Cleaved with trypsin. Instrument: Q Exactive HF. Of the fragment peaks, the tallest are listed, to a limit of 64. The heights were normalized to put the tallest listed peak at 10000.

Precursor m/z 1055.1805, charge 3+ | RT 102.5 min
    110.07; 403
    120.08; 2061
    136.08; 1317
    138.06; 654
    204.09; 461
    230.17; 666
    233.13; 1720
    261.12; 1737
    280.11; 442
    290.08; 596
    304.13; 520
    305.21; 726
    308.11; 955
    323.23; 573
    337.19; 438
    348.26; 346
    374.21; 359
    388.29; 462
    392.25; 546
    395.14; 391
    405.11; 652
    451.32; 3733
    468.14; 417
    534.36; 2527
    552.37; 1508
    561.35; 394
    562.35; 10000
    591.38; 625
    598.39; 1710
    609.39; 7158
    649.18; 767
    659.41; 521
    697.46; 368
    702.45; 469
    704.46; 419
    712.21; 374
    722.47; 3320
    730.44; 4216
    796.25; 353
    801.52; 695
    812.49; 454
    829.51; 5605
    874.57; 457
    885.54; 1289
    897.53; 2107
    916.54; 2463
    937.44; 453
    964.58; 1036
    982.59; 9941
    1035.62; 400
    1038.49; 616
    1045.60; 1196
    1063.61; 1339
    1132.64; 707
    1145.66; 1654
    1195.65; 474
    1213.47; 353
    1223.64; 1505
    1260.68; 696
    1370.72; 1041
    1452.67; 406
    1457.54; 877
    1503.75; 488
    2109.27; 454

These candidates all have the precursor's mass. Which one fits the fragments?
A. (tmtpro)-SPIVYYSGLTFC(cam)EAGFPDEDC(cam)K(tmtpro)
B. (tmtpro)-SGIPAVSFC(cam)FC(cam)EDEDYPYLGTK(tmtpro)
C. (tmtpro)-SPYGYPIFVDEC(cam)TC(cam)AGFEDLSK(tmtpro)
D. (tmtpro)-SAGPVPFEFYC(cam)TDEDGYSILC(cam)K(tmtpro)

B = (tmtpro)-SGIPAVSFC(cam)FC(cam)EDEDYPYLGTK(tmtpro).

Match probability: 0.99
Fragment annotation:
* 120.08 = immonium F
* 136.08 = immonium Y
* 233.13 = int. YP-CO
* 261.12 = int. YP
* 280.11 = int. FC(cam)-CO
* 290.08 = int. C(cam)E
* 305.21 = tag ion
* 308.11 = int. FC(cam)
* 374.21 = int. PYL
* 392.25 = b(1)
* 395.14 = int. SFC(cam)
* 405.11 = int. C(cam)ED
* 451.32 = y(1)
* 468.14 = int. C(cam)FC(cam)
* 534.36 = a(3)
* 552.37 = y(2)
* 562.35 = b(3)
* 591.38 = y(3)-H2O
* 609.39 = y(3)
* 659.41 = b(4)
* 702.45 = a(5)
* 704.46 = y(4)-H2O
* 722.47 = y(4)
* 730.44 = b(5)
* 801.52 = a(6)
* 829.51 = b(6)
* 885.54 = y(5)
* 916.54 = b(7)
* 964.58 = y(6)-H2O
* 982.59 = y(6)
* 1035.62 = a(8)
* 1045.60 = b(8)-H2O
* 1063.61 = b(8)
* 1145.66 = y(7)
* 1195.65 = a(9)
* 1223.64 = b(9)
* 1260.68 = y(8)
* 1370.72 = b(10)